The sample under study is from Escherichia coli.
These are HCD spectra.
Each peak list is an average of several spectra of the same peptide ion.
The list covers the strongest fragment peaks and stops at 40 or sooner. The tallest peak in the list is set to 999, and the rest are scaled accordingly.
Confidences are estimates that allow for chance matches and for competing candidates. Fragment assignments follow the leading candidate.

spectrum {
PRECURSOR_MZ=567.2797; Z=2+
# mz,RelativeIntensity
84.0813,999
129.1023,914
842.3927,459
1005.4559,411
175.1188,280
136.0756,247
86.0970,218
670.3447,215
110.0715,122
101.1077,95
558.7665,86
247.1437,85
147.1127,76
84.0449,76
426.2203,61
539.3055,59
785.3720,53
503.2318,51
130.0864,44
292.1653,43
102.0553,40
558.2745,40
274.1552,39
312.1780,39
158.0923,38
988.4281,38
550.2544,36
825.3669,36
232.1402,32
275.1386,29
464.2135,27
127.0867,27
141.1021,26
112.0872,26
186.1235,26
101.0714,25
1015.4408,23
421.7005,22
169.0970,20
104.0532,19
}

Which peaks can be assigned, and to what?
mz,ion
175.1188,y1 +R
312.1780,y2 +H
426.2203,y3 +N
539.3055,y4 +I
670.3447,y5 +M
785.3720,y6 +D
842.3927,y7 +G
421.7005,y7^2
1005.4559,y8 +Y
503.2318,y8^2
292.1653,b2 +KY
464.2135,b4 +GD
158.0923,y1-NH3
825.3669,y7-NH3
988.4281,y8-NH3
274.1552,b2-H2O
275.1386,b2-NH3
101.1077,a1
558.2745,precursor-H2O^2
558.7665,precursor-NH3^2
84.0813,Imm-K-NH3
86.0970,Imm-L/I
104.0532,Imm-M
110.0715,Imm-H
112.0872,Imm-R-NH3
136.0756,Imm-Y

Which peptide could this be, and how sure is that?
* KYGDMINHR (prob. 99%)

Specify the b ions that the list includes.
b2 and b4.

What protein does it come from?
Exoribonuclease 2 (rnb, P30850), residues 501 to 509.

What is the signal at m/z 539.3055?
m/z 539.3055 = y4; the last 4 residues (INHR), charge 1+.

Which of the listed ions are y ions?
y1, y2, y3, y4, y5, y6, y7 and y8.